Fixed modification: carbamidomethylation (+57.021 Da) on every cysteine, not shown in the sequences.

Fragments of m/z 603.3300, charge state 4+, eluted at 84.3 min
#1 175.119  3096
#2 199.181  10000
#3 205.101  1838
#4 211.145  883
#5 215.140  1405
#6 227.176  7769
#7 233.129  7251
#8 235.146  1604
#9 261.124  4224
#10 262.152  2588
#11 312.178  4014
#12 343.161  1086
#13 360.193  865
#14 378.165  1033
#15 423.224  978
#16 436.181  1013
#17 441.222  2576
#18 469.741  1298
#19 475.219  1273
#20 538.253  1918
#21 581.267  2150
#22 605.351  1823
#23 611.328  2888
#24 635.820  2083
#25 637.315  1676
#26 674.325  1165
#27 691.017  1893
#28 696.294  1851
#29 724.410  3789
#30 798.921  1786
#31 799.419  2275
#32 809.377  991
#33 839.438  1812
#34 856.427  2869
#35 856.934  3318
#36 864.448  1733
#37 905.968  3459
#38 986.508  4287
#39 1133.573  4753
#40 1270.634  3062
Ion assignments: y1 +R 175.119, y2 +H 312.178, y3 +E 441.222, y5 +GI 611.328, y6 +L 724.410, y7 +D 839.438, y8 +F 986.508, y9 +F 1133.573, y10 +H 1270.634, y10 2+ 635.820, y13 2+ +LNV 798.921, y14 2+ +D 856.427, y15 2+ +V 905.968, y17 3+ +PY 691.017, b2 +LI 227.176, a2 199.181, int(LP) 211.145, int(PY-CO) 233.129, int(PY) 261.124, int(DLN) 343.161, int(PYV) 360.193, int(YVD) 378.165, int(PYVD) 475.219, y13 2+ iso1 799.419, y14 2+ iso1 856.934
Top hit: LILPYVDLNVHFFDLGIEHR [0.99]
Modified residues: none
Formula: C115H172N28O29
Theoretical neutral mass: 2409.2845 Da
Precursor mass error: +2.6 ppm
Matched intensity: 77%
Backbone bonds with an ion: 14 of 19
Order not fixed by the main ion series: P4-Y5, L8-V10, G16-I17

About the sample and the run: Enzymatic digestion was performed using trypsin. Ion dissociation was performed by HCD.